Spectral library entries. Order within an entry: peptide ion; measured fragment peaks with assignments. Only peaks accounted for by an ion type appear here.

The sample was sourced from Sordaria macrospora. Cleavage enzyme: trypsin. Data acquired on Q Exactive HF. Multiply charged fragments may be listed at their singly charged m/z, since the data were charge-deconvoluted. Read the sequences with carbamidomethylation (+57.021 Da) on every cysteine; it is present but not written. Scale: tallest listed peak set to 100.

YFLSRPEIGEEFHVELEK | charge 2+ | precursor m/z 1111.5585
258.144	1	y2-H2O
276.156	1	y2
283.145	2	a2
311.139	2	b2
389.239	3	y3
500.273	3	y4-H2O
518.283	8	y4
617.352	4	y5
667.358	4	b5
754.408	3	y6
893.450	3	b7
901.476	2	y7
1006.535	2	b8
1192.598	3	b10
1216.578	1	y10
1321.644	8	b11
1440.713	3	y12-H2O
1468.712	10	b12
1555.768	3	y13
1577.777	9	a13
1605.771	25	b13
1676.843	8	a14
1704.840	17	b14
1815.874	1	b15-H2O
1833.882	33	b15
1911.977	1	y16
1918.974	3	a16
1946.965	14	b16
2048.013	2	a17
2076.008	18	b17
2222.116	100	precursor
Chance of being right: 99%